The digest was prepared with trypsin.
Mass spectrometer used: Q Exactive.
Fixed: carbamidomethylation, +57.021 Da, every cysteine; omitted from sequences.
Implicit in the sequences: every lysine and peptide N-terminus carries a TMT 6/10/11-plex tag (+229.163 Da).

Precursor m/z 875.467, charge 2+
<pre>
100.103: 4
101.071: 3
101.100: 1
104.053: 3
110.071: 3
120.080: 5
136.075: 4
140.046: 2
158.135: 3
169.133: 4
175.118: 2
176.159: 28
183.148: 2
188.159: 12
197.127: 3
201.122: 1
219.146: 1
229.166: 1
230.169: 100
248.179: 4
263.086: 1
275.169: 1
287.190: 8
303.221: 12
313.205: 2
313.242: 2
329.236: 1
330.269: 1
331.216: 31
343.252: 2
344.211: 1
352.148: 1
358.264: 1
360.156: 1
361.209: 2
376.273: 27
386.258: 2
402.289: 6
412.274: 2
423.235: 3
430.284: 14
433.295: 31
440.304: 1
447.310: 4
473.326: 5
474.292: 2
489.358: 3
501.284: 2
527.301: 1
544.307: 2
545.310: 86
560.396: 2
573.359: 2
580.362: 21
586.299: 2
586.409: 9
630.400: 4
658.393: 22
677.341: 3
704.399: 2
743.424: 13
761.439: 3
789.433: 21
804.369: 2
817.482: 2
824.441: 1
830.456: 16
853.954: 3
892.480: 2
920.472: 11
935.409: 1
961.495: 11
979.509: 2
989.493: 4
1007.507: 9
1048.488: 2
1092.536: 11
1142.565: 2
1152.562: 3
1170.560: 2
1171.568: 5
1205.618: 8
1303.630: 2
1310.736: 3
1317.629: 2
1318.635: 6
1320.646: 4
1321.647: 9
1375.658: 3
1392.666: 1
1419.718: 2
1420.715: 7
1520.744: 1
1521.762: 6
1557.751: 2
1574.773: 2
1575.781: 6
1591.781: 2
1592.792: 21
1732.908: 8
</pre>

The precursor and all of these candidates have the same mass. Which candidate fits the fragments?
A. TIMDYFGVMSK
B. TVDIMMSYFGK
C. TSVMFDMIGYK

B

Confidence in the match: very high
Interpreted peaks:
mz,ion
376.273,y1 +K
433.295,y2 +G
580.362,y3 +F
743.424,y4 +Y
830.456,y5 +S
961.495,y6 +M
1092.536,y7 +M
1205.618,y8 +I
1320.646,y9 +D
1419.718,y10 +V
331.216,b1 +T
430.284,b2 +V
545.310,b3 +D
658.393,b4 +I
789.433,b5 +M
920.472,b6 +M
1007.507,b7 +S
1170.560,b8 +Y
1317.629,b9 +F
358.264,y1-H2O
1303.630,y9-NH3
412.274,b2-H2O
527.301,b3-H2O
989.493,b7-H2O
1152.562,b8-H2O
303.221,a1
402.289,a2
630.400,a4
761.439,a5
892.480,a6
979.509,a7
1142.565,a8
263.086,MM internal
360.156,DIM internal
104.053,imm. M
120.080,imm. F
136.075,imm. Y
230.169,whole tag